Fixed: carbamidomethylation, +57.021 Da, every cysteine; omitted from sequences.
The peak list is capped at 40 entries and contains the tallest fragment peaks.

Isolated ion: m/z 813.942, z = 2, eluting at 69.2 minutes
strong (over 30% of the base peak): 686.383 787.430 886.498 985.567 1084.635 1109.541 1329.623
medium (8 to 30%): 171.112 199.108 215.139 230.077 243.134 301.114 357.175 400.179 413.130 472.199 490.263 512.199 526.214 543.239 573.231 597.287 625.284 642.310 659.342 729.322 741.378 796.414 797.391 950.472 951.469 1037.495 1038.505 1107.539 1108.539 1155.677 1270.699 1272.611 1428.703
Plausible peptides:
1. LENN[Deamidated]AVVVTPVNQTK [98%]
Mods: deamidation on N4 | Chemical formula: C70H119N19O25 | Monoisotopic mass: 1625.8625 Da | Matched intensity: 69% | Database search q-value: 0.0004 | Observed mass: 1625.869 Da | Residues the ladder does not order: L1-E2, P10-V11, N12-K15
Fragment matches:
int AV 171.112
int TP 199.108
a2 215.139
int NN[Deamidated] 230.077
b2 243.134
int NN[Deamidated]A 301.114
b3 357.175
int NN[Deamidated]AV 400.179
b4 472.199
y4 490.263
b5-NH3 526.214
b5 543.239
b6-NH3 625.284
b6 642.310
y6 686.383
b7 741.378
y7 787.430
y8 886.498
y9 985.567
y10 1084.635
y11 1155.677
y12 1270.699

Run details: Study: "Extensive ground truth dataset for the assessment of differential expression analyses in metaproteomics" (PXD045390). Enzymatic digestion was performed using trypsin. Instrument = Orbitrap Exploris 480; fragmentation = HCD.